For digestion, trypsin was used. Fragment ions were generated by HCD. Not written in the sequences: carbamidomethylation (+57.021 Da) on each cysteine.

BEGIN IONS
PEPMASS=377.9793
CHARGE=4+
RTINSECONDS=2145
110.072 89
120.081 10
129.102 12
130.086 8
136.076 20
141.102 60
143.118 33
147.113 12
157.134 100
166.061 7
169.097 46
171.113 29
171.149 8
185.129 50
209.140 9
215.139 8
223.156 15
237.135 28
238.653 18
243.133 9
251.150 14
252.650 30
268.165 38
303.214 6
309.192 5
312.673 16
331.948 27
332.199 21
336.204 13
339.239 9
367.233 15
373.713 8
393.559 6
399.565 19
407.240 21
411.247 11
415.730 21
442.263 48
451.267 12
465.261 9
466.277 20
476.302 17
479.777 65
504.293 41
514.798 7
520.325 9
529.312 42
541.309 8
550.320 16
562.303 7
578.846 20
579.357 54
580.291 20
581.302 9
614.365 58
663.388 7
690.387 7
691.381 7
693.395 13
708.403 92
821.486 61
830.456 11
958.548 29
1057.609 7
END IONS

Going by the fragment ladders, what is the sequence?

The precursor at m/z 377.9793, charge 4+, has a neutral mass of 1507.888 Da.

Stepping through the y ions from the C-terminus, beginning from water plus a proton (19.018):
y1 147.113: +128.095 = K
y2 303.214: +156.101 = R
y3 466.277: +163.063 = Y
y4 579.357: +113.080 = L/I
y5 708.403: +129.046 = E
y6 821.486: +113.083 = L/I
y7 958.548: +137.062 = H
y8 1057.609: +99.061 = V
Last y ion to MH+: 451.29 = residues not identified by this step

The steps fix [451.29 Da]VHLELYRK, where a mass stands for residues that they leave open. L is written for L/I.

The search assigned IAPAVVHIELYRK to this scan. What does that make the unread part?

451.29 Da is IAPAV, whose residues add up to 451.279.
Peptide mass: 1507.887 Da (calculated).

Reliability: 0.99
Fragment assignments: 110.072 immonium H, 129.102 y1-H2O, 130.086 y1-NH3, 136.076 immonium Y, 141.102 AP-CO internal, 143.118 AV-CO internal, 147.113 y1, 157.134 a2, 169.097 AP internal, 171.113 AV internal, 185.129 b2, 209.140 VH-CO internal, 215.139 IE-CO internal, 223.156 HI-CO internal, 237.135 VH internal, 243.133 IE internal, 251.150 HI internal, 268.165 PAV internal, 303.214 y2, 331.948 y11⁴⁺, 332.199 y11⁴⁺+i, 336.204 VVH internal, 367.233 PAVV internal, 407.240 AVVH internal, 411.247 y6²⁺, 442.263 y11³⁺, 466.277 y3, 479.777 y7²⁺, 504.293 PAVVH internal, 529.312 y8²⁺, 578.846 y9²⁺, 579.357 y4, 614.365 y10²⁺, 690.387 y5-H2O, 691.381 y5-NH3, 708.403 y5, 821.486 y6, 958.548 y7, 1057.609 y8